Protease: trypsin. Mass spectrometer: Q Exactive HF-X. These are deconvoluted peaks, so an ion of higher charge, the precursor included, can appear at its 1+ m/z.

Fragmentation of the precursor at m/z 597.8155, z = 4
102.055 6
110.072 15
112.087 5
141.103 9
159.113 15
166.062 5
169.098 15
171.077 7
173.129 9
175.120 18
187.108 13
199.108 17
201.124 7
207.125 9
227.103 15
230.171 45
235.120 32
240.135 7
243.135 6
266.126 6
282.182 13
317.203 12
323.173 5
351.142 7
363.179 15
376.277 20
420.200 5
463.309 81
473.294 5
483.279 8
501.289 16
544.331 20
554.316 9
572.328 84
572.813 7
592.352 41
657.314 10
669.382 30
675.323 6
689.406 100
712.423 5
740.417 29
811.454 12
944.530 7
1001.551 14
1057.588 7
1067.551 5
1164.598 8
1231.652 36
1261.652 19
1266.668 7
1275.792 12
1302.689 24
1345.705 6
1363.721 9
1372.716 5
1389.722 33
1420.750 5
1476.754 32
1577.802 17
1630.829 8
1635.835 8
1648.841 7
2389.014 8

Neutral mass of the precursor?
It is 2387.233 Da, since (m/z − 1.00728) × 4 gives that value.

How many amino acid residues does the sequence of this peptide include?
Residues: 20.

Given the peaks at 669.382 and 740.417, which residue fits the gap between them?
The distance between the peaks is 71.035, which fits the residue mass of alanine (A), 71.037.

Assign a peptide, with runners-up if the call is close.
(tmt)-SPSAPAATSSASSSTSSYK(tmt)R - firm

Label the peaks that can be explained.
112.087 imm(R-17), 175.120 y1, 230.171 cleaved tag, 240.135 int APA, 317.203 b1, 473.294 a3, 483.279 b3-18, 501.289 b3, 544.331 a4, 554.316 b4-18, 572.328 b4, 572.813 y8(2+), 669.382 b5, 712.423 a6, 740.417 b6, 811.454 b7, 1057.588 y7, 1231.652 y9, 1302.689 y10, 1389.722 y11, 1476.754 y12, 1577.802 y13, 1630.829 y14-18, 1648.841 y14

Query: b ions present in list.
b1, b3, b4, b5, b6 and b7.

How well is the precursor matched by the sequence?
-0.2 ppm, based on a calculated m/z of 597.8156.

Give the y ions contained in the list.
y1, y7, y8, y9, y10, y11, y12, y13 and y14.

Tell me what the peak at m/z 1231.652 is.
m/z 1231.652 is assigned as y9, that is, the last 9 residues (SSSTSSYKR), charge 1+.